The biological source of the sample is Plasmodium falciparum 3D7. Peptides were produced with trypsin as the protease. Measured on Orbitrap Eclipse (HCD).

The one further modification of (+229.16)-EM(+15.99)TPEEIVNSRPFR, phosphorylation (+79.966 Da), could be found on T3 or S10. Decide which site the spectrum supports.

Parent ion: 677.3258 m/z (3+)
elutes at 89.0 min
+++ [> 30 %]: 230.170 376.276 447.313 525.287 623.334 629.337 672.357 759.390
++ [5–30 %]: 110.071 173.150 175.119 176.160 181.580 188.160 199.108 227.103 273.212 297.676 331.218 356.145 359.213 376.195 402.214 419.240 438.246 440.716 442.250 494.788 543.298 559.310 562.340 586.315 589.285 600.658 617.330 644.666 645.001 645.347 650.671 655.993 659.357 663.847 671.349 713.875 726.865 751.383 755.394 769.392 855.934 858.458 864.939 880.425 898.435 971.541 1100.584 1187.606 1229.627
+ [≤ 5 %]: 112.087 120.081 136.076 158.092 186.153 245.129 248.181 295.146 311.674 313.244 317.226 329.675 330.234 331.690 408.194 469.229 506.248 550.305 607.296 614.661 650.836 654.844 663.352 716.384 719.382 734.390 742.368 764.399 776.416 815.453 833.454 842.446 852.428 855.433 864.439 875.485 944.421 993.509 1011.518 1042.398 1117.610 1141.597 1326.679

The location is T3: (+229.16)-EM(+15.99)T(+79.97)PEEIVNSRPFR. The ions y8++ at 494.788, y9++ at 559.310 and y11++ at 672.357 fit T3 and not S10.

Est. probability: 99%
Fragment annotation: 175.119: y1+, 419.240: y3+, 331.690: y5++, 776.416: y6+, 875.485: y7+, 438.246: y7++, 494.788: y8++, 1117.610: y9+, 559.310: y9++, 672.357: y11++, 359.213: b1+, 506.248: b2+, 1042.398: b6+, 158.092: y1-NH3+, 402.214: y3-NH3+, 645.347: y5-NH3+, 759.390: y6-NH3+, 858.458: y7-NH3+, 971.541: y8-NH3+, 1100.584: y9-NH3+, 550.305: y9-H2O++, 1229.627: y10-NH3+, 1326.679: y11-NH3+, 663.352: y11-H2O++, 663.847: y11-NH3++, 713.875: y12-H3PO4++, 442.250: b2-CH4SO+, 589.285: b3-H3PO4+, 944.421: b6-H3PO4+, 331.218: a1+, 644.666: parent-H3PO4+++, 655.993: parent-CH4SO+++, 356.145: int. PEE, 469.229: int. PEEI, 112.087: imm(R-NH3), 120.081: imm(F), 230.170: intact tag, 645.001: parent-H3PO4+++ iso1